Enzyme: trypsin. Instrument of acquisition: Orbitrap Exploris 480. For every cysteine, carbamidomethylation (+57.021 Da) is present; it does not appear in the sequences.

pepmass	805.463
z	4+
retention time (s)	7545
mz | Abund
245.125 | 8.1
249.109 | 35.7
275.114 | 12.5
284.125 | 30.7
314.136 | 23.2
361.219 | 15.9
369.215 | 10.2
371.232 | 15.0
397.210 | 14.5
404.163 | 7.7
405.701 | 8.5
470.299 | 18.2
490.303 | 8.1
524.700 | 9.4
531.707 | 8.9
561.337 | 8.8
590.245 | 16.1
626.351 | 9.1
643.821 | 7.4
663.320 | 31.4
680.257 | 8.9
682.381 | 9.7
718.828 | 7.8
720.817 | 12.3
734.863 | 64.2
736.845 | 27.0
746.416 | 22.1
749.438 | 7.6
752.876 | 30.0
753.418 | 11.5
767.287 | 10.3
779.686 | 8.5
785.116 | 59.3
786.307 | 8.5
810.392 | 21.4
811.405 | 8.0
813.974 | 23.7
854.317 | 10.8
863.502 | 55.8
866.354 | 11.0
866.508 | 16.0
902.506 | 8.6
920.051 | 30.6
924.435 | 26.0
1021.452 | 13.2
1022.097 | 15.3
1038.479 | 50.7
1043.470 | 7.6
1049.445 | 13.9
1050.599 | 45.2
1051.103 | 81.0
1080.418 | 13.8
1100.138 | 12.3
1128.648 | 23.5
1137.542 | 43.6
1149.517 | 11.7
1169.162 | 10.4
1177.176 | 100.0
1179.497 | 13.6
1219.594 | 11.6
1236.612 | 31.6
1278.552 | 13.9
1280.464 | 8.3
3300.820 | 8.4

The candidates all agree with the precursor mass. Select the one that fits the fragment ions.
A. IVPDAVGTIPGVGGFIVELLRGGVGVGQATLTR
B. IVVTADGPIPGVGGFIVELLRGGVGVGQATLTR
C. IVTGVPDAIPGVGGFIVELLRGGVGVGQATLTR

C

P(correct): 99%
Peak labels:
- y4, 490.303
- y5, 561.337
- y7, 746.416
- y9, 902.506
- y15^2, 749.438
- y16^2, 813.974
- y17^2, 863.502
- y18^2, 920.051
- y20^2, 1022.097
- y21^2, 1050.599
- y22^2, 1100.138
- y23^2, 1128.648
- y24^2, 1177.176
- y24^3, 785.116
- b4, 371.232
- b5, 470.299
- b7, 682.381
- b8, 753.418
- b9, 866.508
- int PDA, 284.125
- int PDAI, 397.210
- y21^2+i, 1051.103